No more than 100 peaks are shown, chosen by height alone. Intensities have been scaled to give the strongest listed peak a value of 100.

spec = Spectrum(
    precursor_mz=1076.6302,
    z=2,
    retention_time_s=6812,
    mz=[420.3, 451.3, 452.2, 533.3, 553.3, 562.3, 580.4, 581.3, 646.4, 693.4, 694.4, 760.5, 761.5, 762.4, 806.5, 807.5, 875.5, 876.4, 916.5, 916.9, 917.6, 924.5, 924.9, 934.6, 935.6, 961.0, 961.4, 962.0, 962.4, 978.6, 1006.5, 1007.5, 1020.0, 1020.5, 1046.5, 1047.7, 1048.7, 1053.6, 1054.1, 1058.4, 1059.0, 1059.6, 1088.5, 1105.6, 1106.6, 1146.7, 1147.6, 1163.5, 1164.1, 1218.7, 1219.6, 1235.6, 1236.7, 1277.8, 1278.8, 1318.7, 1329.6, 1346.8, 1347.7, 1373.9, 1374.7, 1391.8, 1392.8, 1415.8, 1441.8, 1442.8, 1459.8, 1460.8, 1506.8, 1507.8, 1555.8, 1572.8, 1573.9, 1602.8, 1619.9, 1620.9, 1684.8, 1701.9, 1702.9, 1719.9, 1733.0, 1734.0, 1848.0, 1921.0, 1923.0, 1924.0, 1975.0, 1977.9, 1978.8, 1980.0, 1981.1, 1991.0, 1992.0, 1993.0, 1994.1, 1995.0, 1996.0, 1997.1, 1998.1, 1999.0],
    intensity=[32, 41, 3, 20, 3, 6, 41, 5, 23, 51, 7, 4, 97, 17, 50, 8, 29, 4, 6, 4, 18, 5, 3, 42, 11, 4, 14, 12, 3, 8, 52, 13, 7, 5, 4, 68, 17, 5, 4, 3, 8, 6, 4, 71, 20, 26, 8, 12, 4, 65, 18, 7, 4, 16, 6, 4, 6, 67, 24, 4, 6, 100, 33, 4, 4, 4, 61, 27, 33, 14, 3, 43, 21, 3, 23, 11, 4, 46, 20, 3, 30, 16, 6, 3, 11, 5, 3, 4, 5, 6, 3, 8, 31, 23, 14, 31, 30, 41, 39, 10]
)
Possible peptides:
1) [TMTpro]-DILDNMVLQLLEK[TMTpro] | 99%
PTMs: a TMTpro tag on the N-terminus and a TMTpro tag on K13
Elemental formula: C84[13C]14H168N18[15N]4O28S
Explained intensity: 79%
Assigned peaks: b1 = 420.3 | y1 = 451.3 | y1 M+1 = 452.2 | b2 = 533.3 | y2-H2O = 562.3 | y2 = 580.4 | y2 M+1 = 581.3 | b3 = 646.4 | y3 = 693.4 | y3 M+1 = 694.4 | b4 = 761.5 | b4 M+1 = 762.4 | y4 = 806.5 | y4 M+1 = 807.5 | b5 = 875.5 | b5 M+1 = 876.4 | y5-H2O = 916.5 | y5-NH3 = 917.6 | y5 = 934.6 | y5 M+1 = 935.6 | a6 = 978.6 | b6 = 1006.5 | b6 M+1 = 1007.5 | y6 = 1047.7 | y6 M+1 = 1048.7 | b7-NH3 = 1088.5 | b7 = 1105.6 | b7 M+1 = 1106.6 | y7 = 1146.7 | y7 M+1 = 1147.6 | b8 = 1218.7 | b8 M+1 = 1219.6 | y8 = 1277.8 | y8 M+1 = 1278.8 | a9 = 1318.7 | b9-NH3 = 1329.6 | b9 = 1346.8 | b9 M+1 = 1347.7 | y9-H2O = 1373.9 | y9-NH3 = 1374.7 | y9 = 1391.8 | y9 M+1 = 1392.8 | b10-H2O = 1441.8 | b10-NH3 = 1442.8 | b10 = 1459.8 | b10 M+1 = 1460.8 | y10 = 1506.8 | y10 M+1 = 1507.8 | b11-NH3 = 1555.8 | b11 = 1572.8 | b11 M+1 = 1573.9 | y11-NH3 = 1602.8 | y11 = 1619.9 | y11 M+1 = 1620.9 | b12-NH3 = 1684.8 | b12 = 1701.9 | b12 M+1 = 1702.9 | y12 = 1733.0 | y12 M+1 = 1734.0

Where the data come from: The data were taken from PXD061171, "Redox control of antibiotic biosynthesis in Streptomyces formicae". The sample was obtained from Streptomyces formicae. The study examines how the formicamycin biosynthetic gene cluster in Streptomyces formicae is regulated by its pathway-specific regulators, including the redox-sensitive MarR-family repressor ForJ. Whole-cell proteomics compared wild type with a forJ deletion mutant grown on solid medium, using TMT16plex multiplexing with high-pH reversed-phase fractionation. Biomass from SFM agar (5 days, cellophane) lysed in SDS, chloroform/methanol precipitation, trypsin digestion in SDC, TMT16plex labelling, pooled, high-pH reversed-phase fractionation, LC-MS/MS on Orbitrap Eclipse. Conditions of this sample: material: whole-cell biomass; medium: SFM agar; time: 5 days growth. Digest: trypsin. Instrument used: Orbitrap Eclipse. Fragmentation used: CID. Fragments were measured at unit resolution, so match them within 0.5 m/z.